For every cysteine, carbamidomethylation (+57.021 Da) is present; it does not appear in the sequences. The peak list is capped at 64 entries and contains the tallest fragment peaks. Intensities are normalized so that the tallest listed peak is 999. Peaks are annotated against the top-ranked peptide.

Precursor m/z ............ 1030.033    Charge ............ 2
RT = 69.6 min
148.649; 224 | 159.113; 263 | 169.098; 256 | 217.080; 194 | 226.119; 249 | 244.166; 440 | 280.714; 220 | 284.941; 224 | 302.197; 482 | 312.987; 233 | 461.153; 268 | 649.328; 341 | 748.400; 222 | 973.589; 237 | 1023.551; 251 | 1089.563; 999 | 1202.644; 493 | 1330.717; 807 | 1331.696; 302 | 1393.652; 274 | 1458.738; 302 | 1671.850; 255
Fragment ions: y6 649.328; y7 748.400; y10 1089.563; y11 1202.644; y12 1330.717; y13 1458.738; int(PA) 169.098; int(GPA) 226.119
Proposed peptides:
#1 EVGPAFQQINLNVSTQTGR | 0.90
Molecular formula: C88H143N27O30 | Monoisotopic mass: 2058.0494 Da | Backbone bonds with an ion: 6 of 18 | Protein match: Plastid lipid-associated protein/fibrillin conserved domain-containing protein (PTTT1_LOCUS7408, A0A8J9RZW3) | Precursor neutral mass: 2058.051 Da | Order taken from the database: E1-F6, N10-N12, S14-R19

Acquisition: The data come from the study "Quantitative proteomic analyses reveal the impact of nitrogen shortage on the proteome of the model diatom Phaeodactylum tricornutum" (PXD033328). The analysed material came from Phaeodactylum tricornutum. The study provides a reference proteome of the model diatom Phaeodactylum tricornutum under nitrogen shortage. Cells were grown for 7 days in triplicate flasks in nitrogen-rich (10N10P) or nitrate-free (00N10P) artificial seawater medium, and proteomes were compared by label-free quantitative proteomics. Sample details: strain: Pt1 CCMP2561; material: cells; time: 7 days. The digestion used trypsin. The instrument in this experiment was Q Exactive HF; ions were fragmented by HCD.